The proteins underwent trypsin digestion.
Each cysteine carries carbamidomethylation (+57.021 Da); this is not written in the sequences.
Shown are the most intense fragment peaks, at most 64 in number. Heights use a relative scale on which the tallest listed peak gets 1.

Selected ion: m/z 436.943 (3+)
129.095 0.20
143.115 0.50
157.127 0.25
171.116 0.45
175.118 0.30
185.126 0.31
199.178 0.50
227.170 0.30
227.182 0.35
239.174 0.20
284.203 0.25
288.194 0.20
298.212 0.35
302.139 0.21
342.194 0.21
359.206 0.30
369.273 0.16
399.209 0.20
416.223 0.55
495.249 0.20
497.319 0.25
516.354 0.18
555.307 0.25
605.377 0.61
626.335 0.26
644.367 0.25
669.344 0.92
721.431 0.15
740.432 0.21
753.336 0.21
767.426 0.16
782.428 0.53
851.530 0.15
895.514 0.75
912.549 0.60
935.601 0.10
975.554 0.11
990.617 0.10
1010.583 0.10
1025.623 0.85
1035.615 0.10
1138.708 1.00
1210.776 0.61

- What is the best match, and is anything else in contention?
  VALLLLNRGPSR (prob. 0.99)

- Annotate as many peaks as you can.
  175.118: y1, 359.206: y3, 416.223: y4, 912.549: y8, 1025.623: y9, 1138.708: y10, 605.377: y11 2+, 171.116: b2, 555.307: y5-NH3, 669.344: y6-NH3, 782.428: y7-NH3, 895.514: y8-NH3, 143.115: a2, 298.212: internal ALL, 497.319: internal LLNR

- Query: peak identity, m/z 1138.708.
  The ion y10 accounts for m/z 1138.708: the last 10 residues (LLLLNRGPSR), charge 1+.

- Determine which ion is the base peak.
  m/z 1138.708 = y10; the last 10 residues (LLLLNRGPSR), charge 1+.

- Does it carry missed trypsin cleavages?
  1; cleavage was missed after R8.

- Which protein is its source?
  Alpha-galactosidase 1 (AGAL1, Q9FT97), residues 344 to 355; it is shared, with other genes numbering 1.